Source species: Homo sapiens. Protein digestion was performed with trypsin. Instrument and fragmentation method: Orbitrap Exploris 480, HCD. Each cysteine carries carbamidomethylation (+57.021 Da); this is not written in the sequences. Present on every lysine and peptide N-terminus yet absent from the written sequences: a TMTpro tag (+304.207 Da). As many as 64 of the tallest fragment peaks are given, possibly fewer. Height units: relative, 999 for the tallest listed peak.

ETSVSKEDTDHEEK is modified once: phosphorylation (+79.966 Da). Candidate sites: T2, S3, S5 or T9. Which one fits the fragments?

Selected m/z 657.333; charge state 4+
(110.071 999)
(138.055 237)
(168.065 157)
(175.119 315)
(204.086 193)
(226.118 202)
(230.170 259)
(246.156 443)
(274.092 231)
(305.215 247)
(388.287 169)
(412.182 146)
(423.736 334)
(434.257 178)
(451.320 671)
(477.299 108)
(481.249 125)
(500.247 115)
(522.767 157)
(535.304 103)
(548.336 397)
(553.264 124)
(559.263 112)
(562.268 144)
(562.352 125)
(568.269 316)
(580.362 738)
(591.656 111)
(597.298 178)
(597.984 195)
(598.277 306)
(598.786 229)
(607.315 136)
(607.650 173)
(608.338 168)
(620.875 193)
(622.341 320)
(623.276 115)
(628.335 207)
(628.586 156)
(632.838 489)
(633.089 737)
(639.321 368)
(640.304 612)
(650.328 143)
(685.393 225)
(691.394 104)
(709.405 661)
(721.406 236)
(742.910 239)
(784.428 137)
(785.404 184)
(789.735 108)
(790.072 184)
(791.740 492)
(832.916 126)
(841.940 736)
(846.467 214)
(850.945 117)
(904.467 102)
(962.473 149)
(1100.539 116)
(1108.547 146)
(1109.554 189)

The modification is located at T9, i.e. ETSVSKEDT(ph)DHEEK. b6²⁺ at 620.875, b7²⁺ at 685.393 and b8²⁺ at 742.910 can be matched with the modification on T9, but not with it on S5. What is seen for b3 at 622.341, b4 at 721.406 and b8²⁺ at 742.910 fits T9 and does not fit S3. Looking at b3 at 622.341, b4 at 721.406 and b8²⁺ at 742.910, the match is with T9, not with T2.

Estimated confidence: 0.98
Fragment ions: 451.320 y1, 580.362 y2, 709.405 y3, 846.467 y4, 423.736 y4²⁺, 481.249 y5²⁺, 434.257 b1, 535.304 b2, 622.341 b3, 721.406 b4, 620.875 b6²⁺, 685.393 b7²⁺, 742.910 b8²⁺, 562.352 y2-H2O, 691.394 y3-H2O, 522.767 y6-H3PO4²⁺, 904.467 y10-H3PO4²⁺, 784.428 b9-H3PO4²⁺, 841.940 b10-H3PO4²⁺, 632.838 parent-H3PO4⁴⁺, 110.071 H immonium, 305.215 tag ion, 633.089 parent-H3PO4⁴⁺ isotope